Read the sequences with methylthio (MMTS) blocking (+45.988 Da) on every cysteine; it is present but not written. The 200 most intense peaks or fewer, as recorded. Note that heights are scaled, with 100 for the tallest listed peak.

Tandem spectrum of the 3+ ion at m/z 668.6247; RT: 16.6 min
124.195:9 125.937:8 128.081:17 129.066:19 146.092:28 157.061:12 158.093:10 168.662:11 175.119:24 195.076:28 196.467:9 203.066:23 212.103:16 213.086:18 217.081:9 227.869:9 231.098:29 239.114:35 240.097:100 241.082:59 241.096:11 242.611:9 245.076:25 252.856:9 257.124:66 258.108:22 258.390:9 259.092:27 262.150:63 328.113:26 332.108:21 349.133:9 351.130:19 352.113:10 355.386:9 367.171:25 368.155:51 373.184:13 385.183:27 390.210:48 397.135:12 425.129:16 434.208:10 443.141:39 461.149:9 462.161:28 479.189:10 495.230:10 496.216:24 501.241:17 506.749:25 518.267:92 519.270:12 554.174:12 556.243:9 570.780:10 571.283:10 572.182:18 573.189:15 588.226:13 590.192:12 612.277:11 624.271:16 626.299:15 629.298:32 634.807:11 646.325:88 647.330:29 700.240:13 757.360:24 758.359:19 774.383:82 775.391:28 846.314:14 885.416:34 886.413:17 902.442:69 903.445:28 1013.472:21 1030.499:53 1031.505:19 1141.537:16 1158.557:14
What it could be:
* EESDEQQQQQQQQQSR 0.99
PTMs: none; Theoretical neutral mass: 2002.8577 Da; Matched intensity: 71%; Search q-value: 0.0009; Precursor neutral mass: 2002.852 Da; Order taken from the database: S3-D4
Assignments:
ion	m/z
y1+	175.119
y2+	262.150
y3+	390.210
y4+	518.267
y5+	646.325
y6+	774.383
y7+	902.442
y8+	1030.499
y9+	1158.557
b2+	259.092
b4+	461.149
b5+	590.192
b7+	846.314
y1-NH3+	158.093
y3-NH3+	373.184
y4-NH3+	501.241
y5-NH3+	629.298
y6-NH3+	757.360
y7-NH3+	885.416
y8-NH3+	1013.472
y8-H2O++	506.749
y9-NH3+	1141.537
y9-H2O++	570.780
y10-H2O++	634.807
b2-H2O+	241.082
b3-H2O+	328.113
b4-H2O+	443.141
b5-H2O+	572.182
b6-H2O+	700.240
a2+	231.098
internal-SD	203.066
internal-ES	217.081
internal-EQ-H2O	240.097
internal-DE	245.076
internal-QQ	257.124
internal-EQ	258.108
internal-ESD	332.108
internal-QQQ	385.183
y4+ isotope	519.270
y9-H2O++ isotope	571.283
y5+ isotope	647.330
y6-NH3+ isotope	758.359
y6+ isotope	775.391
y7-NH3+ isotope	886.413
y7+ isotope	903.445
y8+ isotope	1031.505

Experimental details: organism=Marchantia polymorpha. The proteins were cleaved with trypsin. Mass spectrometer: Orbitrap Exploris 480. Fragmentation method: HCD.